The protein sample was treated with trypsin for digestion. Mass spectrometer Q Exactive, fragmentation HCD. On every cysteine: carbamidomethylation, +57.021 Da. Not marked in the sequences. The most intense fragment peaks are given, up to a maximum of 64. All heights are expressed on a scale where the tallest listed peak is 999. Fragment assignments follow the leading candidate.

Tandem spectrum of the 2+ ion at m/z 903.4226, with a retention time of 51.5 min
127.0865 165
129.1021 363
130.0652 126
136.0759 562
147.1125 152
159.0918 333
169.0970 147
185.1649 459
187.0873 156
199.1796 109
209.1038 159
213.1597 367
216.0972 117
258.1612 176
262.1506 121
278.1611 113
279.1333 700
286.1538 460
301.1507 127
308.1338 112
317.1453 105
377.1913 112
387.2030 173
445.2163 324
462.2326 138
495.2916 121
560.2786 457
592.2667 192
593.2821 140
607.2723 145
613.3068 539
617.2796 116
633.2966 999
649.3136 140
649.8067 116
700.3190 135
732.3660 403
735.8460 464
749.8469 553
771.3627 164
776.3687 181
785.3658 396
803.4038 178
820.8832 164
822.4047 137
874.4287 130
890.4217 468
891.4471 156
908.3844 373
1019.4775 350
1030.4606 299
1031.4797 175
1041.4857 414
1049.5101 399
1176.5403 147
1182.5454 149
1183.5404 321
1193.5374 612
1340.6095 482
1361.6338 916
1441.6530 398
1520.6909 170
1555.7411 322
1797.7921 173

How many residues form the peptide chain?
Peptide length = 15 residues.

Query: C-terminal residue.
F, phenylalanine.

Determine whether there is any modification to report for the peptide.
No modifications to list.

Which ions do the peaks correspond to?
[(445.2163, "y4"), (613.3068, "y6"), (776.3687, "y7"), (1041.4857, "y9"), (1520.6909, "y13"), (286.1538, "b2"), (387.2030, "b3"), (1030.4606, "b8"), (1193.5374, "b9"), (1361.6338, "b11"), (749.8469, "b12^2+"), (785.3658, "b13^2+"), (820.8832, "b14^2+"), (258.1612, "a2"), (317.1453, "int(TNT)"), (377.1913, "int(PAHA)"), (136.0759, "immonium Y"), (159.0918, "immonium W")]

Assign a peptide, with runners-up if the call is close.
VWTNTYHQYPAHAAF (confidence 99%)

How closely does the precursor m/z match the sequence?
The expected m/z is 903.4234, making the error -0.8 ppm.

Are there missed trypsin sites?
The peptide contains none.